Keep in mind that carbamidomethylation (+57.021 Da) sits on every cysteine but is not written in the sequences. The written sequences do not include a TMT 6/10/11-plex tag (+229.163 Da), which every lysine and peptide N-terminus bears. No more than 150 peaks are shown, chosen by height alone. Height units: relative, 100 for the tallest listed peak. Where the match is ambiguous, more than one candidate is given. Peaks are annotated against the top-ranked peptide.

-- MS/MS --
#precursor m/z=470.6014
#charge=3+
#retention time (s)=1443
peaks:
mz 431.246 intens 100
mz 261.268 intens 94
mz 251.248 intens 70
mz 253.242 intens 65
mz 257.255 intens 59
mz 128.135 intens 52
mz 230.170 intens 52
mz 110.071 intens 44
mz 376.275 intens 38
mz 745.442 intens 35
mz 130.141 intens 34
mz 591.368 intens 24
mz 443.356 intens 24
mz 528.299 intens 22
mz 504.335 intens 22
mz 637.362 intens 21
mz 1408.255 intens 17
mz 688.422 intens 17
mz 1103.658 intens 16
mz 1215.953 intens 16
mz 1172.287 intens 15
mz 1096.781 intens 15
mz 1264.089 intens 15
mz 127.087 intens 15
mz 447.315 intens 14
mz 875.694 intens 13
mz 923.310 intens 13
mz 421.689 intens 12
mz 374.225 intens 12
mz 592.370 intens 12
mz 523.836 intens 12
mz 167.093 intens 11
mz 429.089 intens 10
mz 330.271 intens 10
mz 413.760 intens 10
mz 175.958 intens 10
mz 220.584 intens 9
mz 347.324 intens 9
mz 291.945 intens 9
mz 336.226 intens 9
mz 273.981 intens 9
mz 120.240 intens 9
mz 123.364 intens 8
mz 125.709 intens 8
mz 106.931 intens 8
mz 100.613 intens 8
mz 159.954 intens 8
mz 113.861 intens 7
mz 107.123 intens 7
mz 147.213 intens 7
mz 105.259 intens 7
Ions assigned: Imm-H at 110.071, tag reporter at 128.135, tag reporter at 130.141, whole tag at 230.170, b2 at 374.225, y1 at 376.275, b3 at 431.246, y2 at 504.335, b4 at 528.299, y3 at 591.368, y3+i at 592.370, y4 at 688.422, y5 at 745.442
Suggested sequence: SGGPHGPSQK
Confidence: 99%
Mods: only the fixed ones; Elemental formula: C55[13C]8H102N16[15N]2O18; Calculated mass: 1408.7829 Da; Precursor error: -0.3 ppm; Explained intensity: 41%; Bond coverage: 8 of 9; Residues whose order the peaks leave open: S1-G2

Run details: Species of origin: Mytilus galloprovincialis. Peptides were generated by digestion with trypsin. Spectrometer: LTQ Orbitrap Elite.